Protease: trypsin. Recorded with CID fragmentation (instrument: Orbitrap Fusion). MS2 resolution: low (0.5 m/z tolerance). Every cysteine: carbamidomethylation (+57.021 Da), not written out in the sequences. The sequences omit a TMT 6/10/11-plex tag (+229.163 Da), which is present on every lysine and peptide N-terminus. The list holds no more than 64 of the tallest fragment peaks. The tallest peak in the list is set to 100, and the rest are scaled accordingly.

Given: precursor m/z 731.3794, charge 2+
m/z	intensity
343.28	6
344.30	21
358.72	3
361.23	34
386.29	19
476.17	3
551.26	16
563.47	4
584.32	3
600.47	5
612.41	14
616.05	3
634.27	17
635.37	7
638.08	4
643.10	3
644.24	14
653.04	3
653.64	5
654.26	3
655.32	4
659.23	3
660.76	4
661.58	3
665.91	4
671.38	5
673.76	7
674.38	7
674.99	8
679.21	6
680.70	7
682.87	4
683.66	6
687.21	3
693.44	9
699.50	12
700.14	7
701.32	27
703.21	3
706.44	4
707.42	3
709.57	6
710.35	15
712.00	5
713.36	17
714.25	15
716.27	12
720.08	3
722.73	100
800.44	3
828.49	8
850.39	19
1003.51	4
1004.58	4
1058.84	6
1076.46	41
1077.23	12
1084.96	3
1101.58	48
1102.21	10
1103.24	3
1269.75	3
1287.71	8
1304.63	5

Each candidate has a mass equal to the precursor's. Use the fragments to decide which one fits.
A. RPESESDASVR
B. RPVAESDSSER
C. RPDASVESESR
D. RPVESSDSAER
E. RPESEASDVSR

Candidate E: RPESEASDVSR.

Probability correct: 99%
Marked peaks: 343.28 y_3-H2O | 344.30 y_3-NH3 | 361.23 y_3 | 386.29 b_1 | 476.17 y_4 | 551.26 b_8²⁺ | 584.32 a_3 | 612.41 b_3 | 634.27 y_6 | 635.37 y_6 isotope | 671.38 a_4 | 699.50 b_4 | 722.73 p-H2O²⁺ | 800.44 a_5 | 828.49 b_5 | 850.39 y_8 | 1076.46 y_10 | 1101.58 b_8 | 1269.75 b_10-H2O | 1287.71 b_10